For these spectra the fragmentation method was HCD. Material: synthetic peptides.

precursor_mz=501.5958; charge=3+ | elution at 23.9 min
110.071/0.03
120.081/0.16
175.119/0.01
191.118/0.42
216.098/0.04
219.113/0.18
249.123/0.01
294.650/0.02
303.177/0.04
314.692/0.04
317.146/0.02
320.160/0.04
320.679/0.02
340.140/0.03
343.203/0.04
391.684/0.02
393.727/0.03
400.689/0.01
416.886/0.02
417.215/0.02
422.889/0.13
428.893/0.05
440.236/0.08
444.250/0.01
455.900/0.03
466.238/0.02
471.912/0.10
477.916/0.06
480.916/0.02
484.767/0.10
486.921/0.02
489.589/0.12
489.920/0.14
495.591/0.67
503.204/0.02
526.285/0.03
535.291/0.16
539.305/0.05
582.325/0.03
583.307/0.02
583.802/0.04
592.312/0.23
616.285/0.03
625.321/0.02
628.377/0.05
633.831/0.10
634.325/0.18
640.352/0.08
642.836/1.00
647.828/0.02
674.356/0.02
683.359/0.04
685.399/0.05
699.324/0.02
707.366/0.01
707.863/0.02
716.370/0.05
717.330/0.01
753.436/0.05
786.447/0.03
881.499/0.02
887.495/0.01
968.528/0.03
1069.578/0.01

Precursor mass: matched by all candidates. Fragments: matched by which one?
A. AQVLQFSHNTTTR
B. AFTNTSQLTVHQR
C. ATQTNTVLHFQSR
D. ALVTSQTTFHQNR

B; AFTNTSQLTVHQR. The matched b and y ions number 3 for A, 17 for B, 2 for C and 3 for D.

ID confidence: firm, 99%
Matched peaks: [(175.12, "y1"), (303.18, "y2"), (440.24, "y3"), (539.31, "y4"), (640.35, "y5"), (320.68, "y5 2+"), (753.44, "y6"), (881.50, "y7"), (968.53, "y8"), (484.77, "y8 2+"), (1069.58, "y9"), (535.29, "y9 2+"), (592.31, "y10 2+"), (642.84, "y11 2+"), (428.89, "y11 3+"), (716.37, "y12 2+"), (477.92, "y12 3+"), (219.11, "b2"), (320.16, "b3"), (526.29, "y9-H2O 2+"), (583.31, "y10-H2O 2+"), (583.80, "y10-NH3 2+"), (633.83, "y11-H2O 2+"), (634.33, "y11-NH3 2+"), (707.37, "y12-H2O 2+"), (707.86, "y12-NH3 2+"), (191.12, "a2"), (495.59, "prec-H2O 3+"), (216.10, "internal-TN"), (249.12, "internal-FT"), (317.15, "internal-TNT"), (466.24, "internal-TVHQ"), (110.07, "imm H"), (120.08, "imm F")]